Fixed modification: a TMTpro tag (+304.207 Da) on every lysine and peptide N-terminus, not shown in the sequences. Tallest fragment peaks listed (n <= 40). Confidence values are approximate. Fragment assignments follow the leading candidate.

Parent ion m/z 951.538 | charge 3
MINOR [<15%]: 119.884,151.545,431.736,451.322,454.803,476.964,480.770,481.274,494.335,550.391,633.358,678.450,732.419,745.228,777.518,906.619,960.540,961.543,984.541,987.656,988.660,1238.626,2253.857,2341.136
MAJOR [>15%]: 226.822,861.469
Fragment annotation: 451.32: y1+ | 494.34: y6++ | 550.39: y2+ | 633.36: b3+ | 678.45: y3+ | 732.42: b4+ | 777.52: y4+ | 861.47: b5+ | 960.54: b6+ | 961.54: b6+ iso1 | 987.66: y6+ | 988.66: y6+ iso1 | 1238.63: b8+
Assignment: NDVVEVYDVLNEATPLVQVK, probability 99%
Modified residues: only the fixed ones | Calculated mass: 2851.5828 Da | Matched intensity: 39% | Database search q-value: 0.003 | From protein: SH3b domain-containing protein (Bd0886, Q6MPG8) | Protein's organism: Bdellovibrio bacteriovorus | Neutral mass: 2851.592 Da

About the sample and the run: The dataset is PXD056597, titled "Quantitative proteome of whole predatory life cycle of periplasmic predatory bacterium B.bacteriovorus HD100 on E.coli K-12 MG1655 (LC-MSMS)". Taxonomy: Bdellovibrio bacteriovorus HD100. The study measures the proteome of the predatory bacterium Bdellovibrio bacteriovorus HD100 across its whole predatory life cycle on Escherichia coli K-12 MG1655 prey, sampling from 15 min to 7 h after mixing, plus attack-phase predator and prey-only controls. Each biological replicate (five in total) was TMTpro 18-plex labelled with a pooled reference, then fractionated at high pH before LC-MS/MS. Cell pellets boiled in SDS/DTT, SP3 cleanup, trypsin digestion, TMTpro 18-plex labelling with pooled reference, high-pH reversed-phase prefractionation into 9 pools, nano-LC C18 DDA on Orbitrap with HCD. Recorded for this sample: strain: HD100 and K-12 MG1655; material: cell pellet; genotype: wild type; medium: Ca/HEPES buffer. For digestion, trypsin was used. MS/MS acquired on Orbitrap Fusion Lumos.